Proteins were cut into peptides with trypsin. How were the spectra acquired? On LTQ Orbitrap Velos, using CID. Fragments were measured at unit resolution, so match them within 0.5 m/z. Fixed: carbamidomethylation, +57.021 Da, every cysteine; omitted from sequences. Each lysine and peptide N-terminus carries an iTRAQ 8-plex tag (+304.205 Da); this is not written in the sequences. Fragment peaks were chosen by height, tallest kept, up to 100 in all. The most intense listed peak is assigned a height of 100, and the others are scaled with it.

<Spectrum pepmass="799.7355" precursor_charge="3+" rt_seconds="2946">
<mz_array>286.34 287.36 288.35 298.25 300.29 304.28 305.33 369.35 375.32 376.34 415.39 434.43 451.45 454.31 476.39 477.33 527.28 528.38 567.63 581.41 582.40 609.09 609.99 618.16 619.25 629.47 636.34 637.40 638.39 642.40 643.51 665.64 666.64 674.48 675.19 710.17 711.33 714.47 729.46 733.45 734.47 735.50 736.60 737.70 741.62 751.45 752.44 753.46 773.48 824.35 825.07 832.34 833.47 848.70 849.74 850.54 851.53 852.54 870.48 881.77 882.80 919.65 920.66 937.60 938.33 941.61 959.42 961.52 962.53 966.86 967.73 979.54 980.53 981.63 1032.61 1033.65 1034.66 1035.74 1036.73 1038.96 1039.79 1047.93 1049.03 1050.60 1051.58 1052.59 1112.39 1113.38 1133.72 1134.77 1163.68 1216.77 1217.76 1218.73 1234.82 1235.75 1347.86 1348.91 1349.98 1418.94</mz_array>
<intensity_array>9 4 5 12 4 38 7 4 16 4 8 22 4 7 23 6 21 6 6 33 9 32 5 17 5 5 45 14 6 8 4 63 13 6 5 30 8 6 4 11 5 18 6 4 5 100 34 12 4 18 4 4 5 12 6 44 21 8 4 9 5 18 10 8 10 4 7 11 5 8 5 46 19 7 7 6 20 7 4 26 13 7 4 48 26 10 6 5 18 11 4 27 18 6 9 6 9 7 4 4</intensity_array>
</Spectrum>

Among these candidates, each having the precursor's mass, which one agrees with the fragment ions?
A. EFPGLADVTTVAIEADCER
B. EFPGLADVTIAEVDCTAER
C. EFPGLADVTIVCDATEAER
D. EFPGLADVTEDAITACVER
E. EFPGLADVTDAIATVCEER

Best fit: B
b and y ions matched in the spectrum: 12 for A, 20 for B, 16 for C, 12 for D and 13 for E.

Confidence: high
Peak identities: 286.34 -> y2-H2O; 304.28 -> y2; 375.32 -> y3; 434.43 -> b1; 476.39 -> y4; 477.33 -> y4 isotope; 581.41 -> b2; 609.09 -> b9-H2O^2+; 618.16 -> b9^2+; 636.34 -> y5; 637.40 -> y5 isotope; 665.64 -> b10-H2O^2+; 710.17 -> b11^2+; 733.45 -> y6-H2O; 735.50 -> b4; 736.60 -> b4 isotope; 751.45 -> y6; 752.44 -> y6 isotope; 824.35 -> b13^2+; 833.47 -> y7-NH3; 848.70 -> b5; 849.74 -> b5 isotope; 850.54 -> y7; 851.53 -> y7 isotope; 881.77 -> b14^2+; 919.65 -> b6; 920.66 -> b6 isotope; 961.52 -> y8-H2O or b15^2+; 979.54 -> y8; 980.53 -> y8 isotope; 1032.61 -> y9-H2O; 1033.65 -> y9-H2O isotope; 1034.66 -> b7; 1035.74 -> b7 isotope; 1050.60 -> y9; 1051.58 -> y9 isotope; 1133.72 -> b8; 1134.77 -> b8 isotope; 1163.68 -> y10; 1216.77 -> b9-H2O; 1217.76 -> b9-H2O isotope; 1234.82 -> b9; 1235.75 -> b9 isotope; 1347.86 -> b10; 1348.91 -> b10 isotope; 1418.94 -> b11